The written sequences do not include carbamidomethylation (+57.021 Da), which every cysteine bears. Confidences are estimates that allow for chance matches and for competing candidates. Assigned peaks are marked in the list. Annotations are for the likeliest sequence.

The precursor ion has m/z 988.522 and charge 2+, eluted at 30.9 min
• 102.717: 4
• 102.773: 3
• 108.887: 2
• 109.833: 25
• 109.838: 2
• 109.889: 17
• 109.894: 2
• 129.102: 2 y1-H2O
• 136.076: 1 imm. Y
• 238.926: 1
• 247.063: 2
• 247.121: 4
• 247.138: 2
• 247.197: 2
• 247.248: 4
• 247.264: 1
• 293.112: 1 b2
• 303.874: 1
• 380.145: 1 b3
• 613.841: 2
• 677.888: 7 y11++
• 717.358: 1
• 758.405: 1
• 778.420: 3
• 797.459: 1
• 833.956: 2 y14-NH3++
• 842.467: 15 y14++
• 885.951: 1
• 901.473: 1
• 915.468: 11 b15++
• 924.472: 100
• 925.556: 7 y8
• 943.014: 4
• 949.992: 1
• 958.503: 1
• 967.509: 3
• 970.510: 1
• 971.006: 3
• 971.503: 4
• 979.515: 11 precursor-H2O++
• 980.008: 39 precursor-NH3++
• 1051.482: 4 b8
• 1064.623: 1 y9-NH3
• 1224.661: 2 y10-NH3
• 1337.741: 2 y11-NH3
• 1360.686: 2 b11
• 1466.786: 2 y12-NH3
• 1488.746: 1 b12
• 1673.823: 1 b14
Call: YESLELCRPVLQQGRK
Match confidence: 99%
Modifications: only the fixed ones | Formula: C85H142N26O26S | Intensity explained: 37% | Observed mass: 1975.029 Da | Residues whose order the peaks leave open: Y1-E2, L4-E5, L6-R8, P9-L11, Q13-G14

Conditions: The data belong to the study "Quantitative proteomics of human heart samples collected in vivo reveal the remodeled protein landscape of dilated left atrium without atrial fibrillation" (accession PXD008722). The sample was prepared from Homo sapiens. Experimental condition: material: right atrium biopsy; clinical group: mitral valve regurgitation; fraction: 9. Enzyme used for proteolysis: trypsin. Mass spectrometer: Q Exactive. Fragmentation method: HCD.